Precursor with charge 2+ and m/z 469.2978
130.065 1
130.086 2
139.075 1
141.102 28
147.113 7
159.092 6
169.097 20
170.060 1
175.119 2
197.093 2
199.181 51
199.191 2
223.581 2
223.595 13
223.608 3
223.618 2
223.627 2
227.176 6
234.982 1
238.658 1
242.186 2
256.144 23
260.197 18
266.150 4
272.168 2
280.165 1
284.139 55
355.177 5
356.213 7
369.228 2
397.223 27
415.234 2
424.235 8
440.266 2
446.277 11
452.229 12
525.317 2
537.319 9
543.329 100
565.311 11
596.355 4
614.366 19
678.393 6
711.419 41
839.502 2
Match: ILPAPWLK [99%]
Modified residues: none | Theoretical neutral mass: 936.5797 Da | Precursor error: +1.5 ppm | Share of listed intensity explained: 88% | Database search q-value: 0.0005
Interpreted peaks:
- y1+ +K, 147.11
- y2+ +L, 260.20
- y3+ +W, 446.28
- y4+ +P, 543.33
- y4++, 272.17
- y5+ +A, 614.37
- y6+ +P, 711.42
- y6++, 356.21
- b2+ +IL, 227.18
- b6+, 678.39
- y1-NH3+, 130.09
- y2-H2O+, 242.19
- y4-H2O+, 525.32
- a2+, 199.18
- int. PA-CO, 141.10
- int. PA, 169.10
- int. PW-CO, 256.14
- int. PAP, 266.15
- int. PW, 284.14
- int. APW, 355.18
- int. PWL, 397.22
- int. PAPW, 452.23
- int. PAPWL, 565.31
- immonium W, 159.09

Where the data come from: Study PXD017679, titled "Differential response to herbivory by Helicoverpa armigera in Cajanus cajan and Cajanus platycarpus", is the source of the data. In terms of species, the sample is from Cajanus cajan. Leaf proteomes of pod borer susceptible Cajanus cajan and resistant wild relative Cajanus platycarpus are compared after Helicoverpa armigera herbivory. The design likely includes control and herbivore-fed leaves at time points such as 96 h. Leaf protein extraction, FASP digestion with trypsin, C18 stage-tip cleanup, LC-MS/MS on Q Exactive HF. Recorded for this sample: material: leaf. Proteolysis: trypsin. Run on Q Exactive HF.